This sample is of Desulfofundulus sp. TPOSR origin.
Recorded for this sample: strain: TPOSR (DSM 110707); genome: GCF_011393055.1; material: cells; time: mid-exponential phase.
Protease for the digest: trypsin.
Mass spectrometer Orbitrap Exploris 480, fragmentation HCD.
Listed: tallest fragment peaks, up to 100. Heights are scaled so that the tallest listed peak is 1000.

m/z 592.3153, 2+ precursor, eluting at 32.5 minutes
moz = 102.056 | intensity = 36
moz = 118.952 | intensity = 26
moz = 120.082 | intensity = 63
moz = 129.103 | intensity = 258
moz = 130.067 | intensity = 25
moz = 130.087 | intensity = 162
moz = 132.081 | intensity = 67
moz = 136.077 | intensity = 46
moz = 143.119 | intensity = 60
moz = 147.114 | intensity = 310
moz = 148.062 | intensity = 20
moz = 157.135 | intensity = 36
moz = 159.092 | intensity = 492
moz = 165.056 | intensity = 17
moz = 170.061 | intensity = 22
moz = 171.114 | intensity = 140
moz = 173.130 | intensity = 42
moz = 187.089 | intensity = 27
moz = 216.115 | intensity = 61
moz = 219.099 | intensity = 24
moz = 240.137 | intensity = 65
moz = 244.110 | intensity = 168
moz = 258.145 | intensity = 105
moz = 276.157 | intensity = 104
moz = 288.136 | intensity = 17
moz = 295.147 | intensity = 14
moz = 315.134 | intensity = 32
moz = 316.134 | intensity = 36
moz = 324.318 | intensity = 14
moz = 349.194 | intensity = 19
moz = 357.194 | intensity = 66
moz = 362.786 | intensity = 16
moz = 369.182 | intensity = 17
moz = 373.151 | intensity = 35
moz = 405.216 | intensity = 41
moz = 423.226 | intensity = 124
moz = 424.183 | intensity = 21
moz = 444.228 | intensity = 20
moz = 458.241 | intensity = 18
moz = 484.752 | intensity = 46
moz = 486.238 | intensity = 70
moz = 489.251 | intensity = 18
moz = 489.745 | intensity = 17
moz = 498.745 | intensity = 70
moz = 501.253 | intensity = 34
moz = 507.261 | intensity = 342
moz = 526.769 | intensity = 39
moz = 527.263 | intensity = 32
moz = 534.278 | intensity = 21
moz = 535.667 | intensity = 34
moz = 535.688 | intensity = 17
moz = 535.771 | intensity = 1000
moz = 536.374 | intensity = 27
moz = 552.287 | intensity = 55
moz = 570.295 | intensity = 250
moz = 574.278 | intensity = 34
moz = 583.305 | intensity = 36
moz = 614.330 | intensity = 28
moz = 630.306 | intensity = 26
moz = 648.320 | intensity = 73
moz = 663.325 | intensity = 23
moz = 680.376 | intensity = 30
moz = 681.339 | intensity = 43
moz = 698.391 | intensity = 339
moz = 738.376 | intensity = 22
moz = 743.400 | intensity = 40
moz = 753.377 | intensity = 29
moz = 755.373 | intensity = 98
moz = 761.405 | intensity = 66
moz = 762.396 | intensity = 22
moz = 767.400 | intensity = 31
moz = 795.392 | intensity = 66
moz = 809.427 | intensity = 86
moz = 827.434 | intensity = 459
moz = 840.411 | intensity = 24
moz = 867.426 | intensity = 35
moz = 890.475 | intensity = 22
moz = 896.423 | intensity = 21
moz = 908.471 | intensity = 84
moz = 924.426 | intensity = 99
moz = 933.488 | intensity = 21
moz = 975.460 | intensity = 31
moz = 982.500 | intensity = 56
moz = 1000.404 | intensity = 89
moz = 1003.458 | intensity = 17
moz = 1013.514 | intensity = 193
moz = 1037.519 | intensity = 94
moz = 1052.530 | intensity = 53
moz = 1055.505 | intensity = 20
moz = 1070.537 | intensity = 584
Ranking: {"IGWEKFFEK": 0.99}
Modified residues: none
Explained intensity: 78%
Bonds covered: 8 of 8
Order taken from the database: none
Ion assignments: 102.056 immonium E; 120.082 immonium F; 129.103 y1-H2O; 130.087 y1-NH3; 143.119 a2; 147.114 y1; 159.092 immonium W; 171.114 b2; 216.115 internal GW-CO; 244.110 internal GW; 258.145 y2-H2O; 276.157 y2; 295.147 internal FF; 357.194 b3; 373.151 internal GWE; 405.216 y3-H2O; 423.226 y3; 444.228 internal WEK; 458.241 a4; 486.238 b4; 498.745 y7-NH3^2; 507.261 y7^2; 526.769 y8-H2O^2; 527.263 y8-NH3^2; 535.771 y8^2; 552.287 y4-H2O; 570.295 y4; 583.305 precursor-H2O^2; 614.330 b5; 680.376 y5-H2O; 698.391 y5; 761.405 b6; 809.427 y6-H2O; 827.434 y6; 908.471 b7; 1013.514 y7; 1037.519 b8; 1052.530 y8-H2O; 1070.537 y8